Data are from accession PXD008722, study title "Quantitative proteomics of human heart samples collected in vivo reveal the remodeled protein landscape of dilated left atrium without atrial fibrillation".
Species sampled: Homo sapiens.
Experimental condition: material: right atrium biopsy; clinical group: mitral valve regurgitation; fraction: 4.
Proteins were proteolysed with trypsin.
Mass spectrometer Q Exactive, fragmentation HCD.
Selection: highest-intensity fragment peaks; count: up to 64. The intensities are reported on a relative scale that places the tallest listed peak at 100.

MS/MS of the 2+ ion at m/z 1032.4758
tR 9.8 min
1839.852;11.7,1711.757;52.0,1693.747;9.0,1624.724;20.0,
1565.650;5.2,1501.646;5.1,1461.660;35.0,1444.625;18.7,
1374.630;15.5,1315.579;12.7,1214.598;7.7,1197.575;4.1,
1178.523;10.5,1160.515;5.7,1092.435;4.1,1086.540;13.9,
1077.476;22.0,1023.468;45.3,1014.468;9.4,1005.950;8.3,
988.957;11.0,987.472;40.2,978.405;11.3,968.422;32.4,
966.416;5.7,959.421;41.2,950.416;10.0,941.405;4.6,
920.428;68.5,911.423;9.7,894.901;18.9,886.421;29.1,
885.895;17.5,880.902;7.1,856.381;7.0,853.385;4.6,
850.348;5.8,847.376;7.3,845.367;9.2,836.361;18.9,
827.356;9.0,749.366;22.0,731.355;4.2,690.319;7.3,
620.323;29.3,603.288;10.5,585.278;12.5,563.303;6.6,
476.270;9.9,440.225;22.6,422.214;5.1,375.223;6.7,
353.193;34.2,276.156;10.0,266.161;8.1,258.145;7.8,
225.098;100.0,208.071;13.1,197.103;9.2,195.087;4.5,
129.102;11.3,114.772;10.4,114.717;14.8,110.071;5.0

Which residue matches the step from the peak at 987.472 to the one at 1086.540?
The gap equals 99.068 and corresponds to valine (V), which has a residue mass of 99.068.

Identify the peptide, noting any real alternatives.
SHKSYSC(cam)QVTHEGSTVEK [99%]

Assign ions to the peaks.
110.071 = imm. H; 129.102 = y(1)-H2O+; 197.103 = a(2)+; 225.098 = b(2)+; 258.145 = y(2)-H2O+; 266.161 = internal-HK; 276.156 = y(2)+; 353.193 = b(3)+; 375.223 = y(3)+; 422.214 = b(4)-H2O+; 440.225 = b(4)+; 476.270 = y(4)+; 563.303 = y(5)+; 585.278 = b(5)-H2O+; 603.288 = b(5)+; 620.323 = y(6)+; 690.319 = b(6)+; 731.355 = y(7)-H2O+; 749.366 = y(7)+; 836.361 = b(15)-H2O++; 845.367 = b(15)++; 847.376 = y(15)-H2O++; 850.348 = b(7)+; 856.381 = y(15)++; 885.895 = b(16)-H2O++; 886.421 = y(8)+; 894.901 = b(16)++; 911.423 = y(16)-H2O++; 920.428 = y(16)++; 950.416 = b(17)-H2O++; 959.421 = b(17)++; 978.405 = b(8)+; 987.472 = y(9)+; 988.957 = y(17)++; 1023.468 = parent-H2O++; 1077.476 = b(9)+; 1086.540 = y(10)+; 1160.515 = b(10)-H2O+; 1178.523 = b(10)+; 1197.575 = y(11)-NH3+; 1214.598 = y(11)+; 1315.579 = b(11)+; 1374.630 = y(12)+; 1444.625 = b(12)+; 1461.660 = y(13)+; 1501.646 = b(13)+; 1624.724 = y(14)+; 1693.747 = y(15)-H2O+; 1711.757 = y(15)+; 1839.852 = y(16)+

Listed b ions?
b2, b3, b4, b5, b6, b7, b8, b9, b10, b11, b12, b13, b15, b16 and b17.